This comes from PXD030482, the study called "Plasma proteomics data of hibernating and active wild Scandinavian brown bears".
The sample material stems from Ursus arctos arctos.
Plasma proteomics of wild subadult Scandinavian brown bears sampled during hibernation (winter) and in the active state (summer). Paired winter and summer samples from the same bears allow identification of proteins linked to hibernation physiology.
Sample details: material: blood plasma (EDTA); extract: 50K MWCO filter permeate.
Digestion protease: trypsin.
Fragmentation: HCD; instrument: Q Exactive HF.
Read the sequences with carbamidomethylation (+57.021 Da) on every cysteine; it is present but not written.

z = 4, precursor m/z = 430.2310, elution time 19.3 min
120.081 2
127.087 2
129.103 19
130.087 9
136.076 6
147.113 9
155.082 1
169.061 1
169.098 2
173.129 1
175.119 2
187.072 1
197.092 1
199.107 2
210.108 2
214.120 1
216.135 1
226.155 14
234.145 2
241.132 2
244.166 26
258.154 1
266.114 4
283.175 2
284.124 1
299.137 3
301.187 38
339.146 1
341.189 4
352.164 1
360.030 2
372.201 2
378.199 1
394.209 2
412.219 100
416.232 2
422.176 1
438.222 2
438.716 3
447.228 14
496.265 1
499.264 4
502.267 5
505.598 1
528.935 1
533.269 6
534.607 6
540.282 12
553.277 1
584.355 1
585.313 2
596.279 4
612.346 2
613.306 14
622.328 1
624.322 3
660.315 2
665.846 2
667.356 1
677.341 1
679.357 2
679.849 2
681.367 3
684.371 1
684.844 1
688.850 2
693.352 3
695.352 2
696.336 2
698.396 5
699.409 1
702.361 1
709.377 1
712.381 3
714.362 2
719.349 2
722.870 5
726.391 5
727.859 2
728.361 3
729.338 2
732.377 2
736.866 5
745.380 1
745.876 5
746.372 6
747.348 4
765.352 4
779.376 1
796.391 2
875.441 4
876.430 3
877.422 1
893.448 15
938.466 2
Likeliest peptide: VNTRPSGIPDRFSGSK, confident
Elemental formula: C73H120N24O24
Precursor mass error: +2.4 ppm
Backbone bonds with an ion: 10 of 15
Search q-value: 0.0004
Observed mass: 1716.895 Da
Order not fixed by the main ion series: T3-R4, P5-G7, R11-F12, S13-G14
Peak identities: Imm-F 120.081; y1-H2O 129.103; y1-NH3 130.087; y1 147.113; b2-NH3 197.092; b2 214.120; y2-H2O 216.135; y2 234.145; y6^2+ 341.189; internal NTR 372.201; y4 378.199; y8-H2O^2+ 438.222; y8-NH3^2+ 438.716; y8^2+ 447.228; y14^3+ 502.267; y15^3+ 540.282; y12^2+ 624.322; internal PDRFSG 660.315; y6 681.367; b7-NH3 695.352; b7 712.381; y7-NH3 779.376; y7 796.391; y8-H2O 875.441; y8-NH3 876.430; y8 893.448